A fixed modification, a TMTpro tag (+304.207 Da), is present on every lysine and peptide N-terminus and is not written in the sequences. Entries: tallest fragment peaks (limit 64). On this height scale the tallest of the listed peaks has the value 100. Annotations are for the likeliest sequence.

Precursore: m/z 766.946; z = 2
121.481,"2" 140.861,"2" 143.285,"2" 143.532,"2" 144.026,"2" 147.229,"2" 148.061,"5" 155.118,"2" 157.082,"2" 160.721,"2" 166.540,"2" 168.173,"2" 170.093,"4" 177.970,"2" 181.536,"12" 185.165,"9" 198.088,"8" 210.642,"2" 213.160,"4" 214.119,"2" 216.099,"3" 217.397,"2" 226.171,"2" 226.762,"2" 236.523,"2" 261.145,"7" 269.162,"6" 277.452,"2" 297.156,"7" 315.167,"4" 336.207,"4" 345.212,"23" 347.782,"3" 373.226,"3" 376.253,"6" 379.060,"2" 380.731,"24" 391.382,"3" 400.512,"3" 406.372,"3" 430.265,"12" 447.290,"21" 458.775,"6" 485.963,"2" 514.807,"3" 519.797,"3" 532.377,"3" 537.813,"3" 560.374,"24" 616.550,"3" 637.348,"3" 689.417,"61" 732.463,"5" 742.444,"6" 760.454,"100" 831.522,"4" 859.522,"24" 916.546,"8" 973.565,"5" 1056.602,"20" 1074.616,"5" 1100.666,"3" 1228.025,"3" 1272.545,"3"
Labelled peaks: {"b(5)": 760.454, "b(4)": 689.417, "b(3)": 560.374, "b(6)": 859.522, "b(2)": 447.290, "b(9)-H2O": 1056.602, "int. VL-CO": 185.165, "b(7)": 916.546, "int. GGT-H2O": 198.088, "y(2)": 261.145, "b(1)": 376.253, "b(5)-H2O": 742.444, "b(8)": 973.565, "y(1)": 148.061, "b(9)": 1074.616, "a(5)": 732.463, "int. VL": 213.160, "a(6)": 831.522, "int. VGGT": 315.167, "a(3)": 532.377, "int. GGT": 216.099, "int. VGG": 214.119}
What it could be:
1. AALEAVGGTVVLE, probability 99%
Matched intensity: 65%
Bond coverage: 11 of 12
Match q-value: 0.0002
From protein: Large ribosomal subunit protein bL12m (Mrpl12, Q9DB15)
Protein positions: 189-201
Organism: Mus musculus
Measured neutral mass: 1531.877 Da
Order not shown by the fragments: none

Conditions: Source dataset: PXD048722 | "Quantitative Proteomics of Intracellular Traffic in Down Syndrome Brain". The sample was taken from Mus musculus. Sample details: strain: Ts65Dn x B6C3F1 offspring; material: cerebral cortex synaptic fraction; extract: Triton-insoluble synaptic fraction. Digestion of the proteins employed trypsin. Mass spectrometer used: Orbitrap Fusion.